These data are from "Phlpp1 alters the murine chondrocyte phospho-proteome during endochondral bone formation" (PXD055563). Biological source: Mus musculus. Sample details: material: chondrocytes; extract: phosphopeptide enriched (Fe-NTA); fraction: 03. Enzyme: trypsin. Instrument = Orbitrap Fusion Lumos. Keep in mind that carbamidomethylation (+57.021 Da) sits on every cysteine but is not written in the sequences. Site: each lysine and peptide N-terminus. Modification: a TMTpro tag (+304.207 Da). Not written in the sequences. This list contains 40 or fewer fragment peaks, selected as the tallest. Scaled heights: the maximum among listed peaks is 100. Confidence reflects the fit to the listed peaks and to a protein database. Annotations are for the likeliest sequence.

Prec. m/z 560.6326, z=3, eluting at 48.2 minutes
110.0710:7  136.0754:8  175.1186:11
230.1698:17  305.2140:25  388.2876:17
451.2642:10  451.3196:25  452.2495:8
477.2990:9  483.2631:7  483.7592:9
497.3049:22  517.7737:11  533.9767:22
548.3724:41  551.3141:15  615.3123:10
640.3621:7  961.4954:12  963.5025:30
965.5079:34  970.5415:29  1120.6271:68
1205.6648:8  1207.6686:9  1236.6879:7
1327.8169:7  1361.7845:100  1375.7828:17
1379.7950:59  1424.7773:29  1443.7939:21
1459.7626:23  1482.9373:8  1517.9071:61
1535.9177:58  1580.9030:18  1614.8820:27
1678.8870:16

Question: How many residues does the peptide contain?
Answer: A total of 8 residues.

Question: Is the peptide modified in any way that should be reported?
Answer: Yep: oxidation on M1 and phosphorylation on S6.

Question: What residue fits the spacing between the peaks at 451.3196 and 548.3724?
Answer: The two peaks differ by 97.0528; this matches proline (P), residue mass 97.0528.

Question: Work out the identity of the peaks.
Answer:
y1	451.3196
y2	548.3724
b1	452.2495
b2	615.3123
b5(2+)	483.2631
b2-64	551.3141
b6-98(2+)	517.7737
immonium Y	136.0754
cleaved tag	305.2140

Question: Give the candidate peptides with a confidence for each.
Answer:
- M[Oxidation]YPPRS[Phospho]PK - 0.99

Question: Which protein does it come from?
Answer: Ataxin-2-like protein (Atxn2l, Q7TQH0), residues 448 to 455.

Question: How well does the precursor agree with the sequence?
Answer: Computed m/z 560.6327, giving -0.2 ppm error.